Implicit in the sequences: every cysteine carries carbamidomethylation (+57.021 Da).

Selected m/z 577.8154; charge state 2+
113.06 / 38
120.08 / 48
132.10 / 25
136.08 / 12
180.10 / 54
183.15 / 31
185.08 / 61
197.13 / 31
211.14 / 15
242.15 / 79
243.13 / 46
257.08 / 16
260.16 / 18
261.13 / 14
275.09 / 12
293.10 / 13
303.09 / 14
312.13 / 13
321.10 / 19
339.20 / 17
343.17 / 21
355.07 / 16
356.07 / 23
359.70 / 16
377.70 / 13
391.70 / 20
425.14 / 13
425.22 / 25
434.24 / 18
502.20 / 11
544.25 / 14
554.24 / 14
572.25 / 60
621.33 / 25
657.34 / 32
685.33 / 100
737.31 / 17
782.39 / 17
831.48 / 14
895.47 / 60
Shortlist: {"LM(+15.99)SSHLPIQI": "very high, 99%"}
Formula: C51H87N13O15S; Theoretical neutral mass: 1153.6165 Da; Explained intensity: 58%; Cleavages seen: 6 of 9; Protein match: Sulfotransferase 2B1 (SULT2B1, O00204); Protein positions: 121-130; Taxon: Homo sapiens; Precursor neutral mass: 1153.616 Da; Specificity: one end was not made by the enzyme
Fragment assignments: 132.10 y(1), 197.13 b(2)-CH4SO, 242.15 y(2)-H2O, 243.13 y(2)-NH3, 260.16 y(2), 261.13 b(2), 312.13 SSH internal, 339.20 PIQ internal, 343.17 b(6)(2+), 391.70 b(7)(2+), 425.22 SSHL internal, 544.25 a(5), 554.24 b(5)-H2O, 572.25 b(5), 621.33 b(6)-CH4SO, 657.34 a(6), 685.33 b(6), 782.39 b(7), 831.48 b(8)-CH4SO, 895.47 b(8)

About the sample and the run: Origin (species): Homo sapiens. Experimental condition: material: laser-microdissected kidney biopsy tissue (FFPE); clinical group: idiopathic nephrotic syndrome. Digestion: trypsin. MS2 spectra: HCD, acquired on Orbitrap Exploris 480.